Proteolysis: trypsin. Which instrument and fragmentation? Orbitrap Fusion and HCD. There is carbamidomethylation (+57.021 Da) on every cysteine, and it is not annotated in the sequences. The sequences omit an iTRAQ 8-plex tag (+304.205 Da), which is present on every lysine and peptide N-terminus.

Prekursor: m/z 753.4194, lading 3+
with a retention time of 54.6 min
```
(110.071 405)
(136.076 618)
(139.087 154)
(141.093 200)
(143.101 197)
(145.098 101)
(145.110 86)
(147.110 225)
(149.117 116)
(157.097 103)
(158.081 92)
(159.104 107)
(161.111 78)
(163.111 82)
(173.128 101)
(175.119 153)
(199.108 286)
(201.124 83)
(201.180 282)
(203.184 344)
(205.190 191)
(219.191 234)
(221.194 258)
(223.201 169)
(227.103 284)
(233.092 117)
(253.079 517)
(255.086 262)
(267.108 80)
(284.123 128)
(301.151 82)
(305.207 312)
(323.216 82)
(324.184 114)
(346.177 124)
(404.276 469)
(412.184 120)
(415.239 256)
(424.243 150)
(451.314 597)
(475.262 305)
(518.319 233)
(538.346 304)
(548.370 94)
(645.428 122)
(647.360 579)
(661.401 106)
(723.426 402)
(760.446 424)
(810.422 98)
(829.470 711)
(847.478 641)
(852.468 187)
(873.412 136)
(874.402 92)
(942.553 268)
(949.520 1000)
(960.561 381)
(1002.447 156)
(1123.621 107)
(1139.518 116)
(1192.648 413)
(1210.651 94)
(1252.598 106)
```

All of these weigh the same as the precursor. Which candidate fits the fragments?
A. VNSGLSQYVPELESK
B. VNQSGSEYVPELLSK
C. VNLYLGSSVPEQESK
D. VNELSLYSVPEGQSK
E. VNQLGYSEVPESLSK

D = VNELSLYSVPEGQSK. The number of matched b and y ions is 4 for A, 4 for B, 4 for C, 14 for D and 4 for E.

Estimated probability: 0.99
Annotation:
136.076,imm. Y
199.108,internal PE-CO
227.103,internal PE
284.123,internal PEG
404.276,b_1
451.314,y_1
475.262,y_6^2
518.319,b_2
538.346,y_2
647.360,b_3
723.426,y_4
760.446,b_4
829.470,b_5-H2O
847.478,b_5
852.468,y_5
942.553,b_6-H2O
949.520,y_6
960.561,b_6
1123.621,b_7
1192.648,b_8-H2O
1210.651,b_8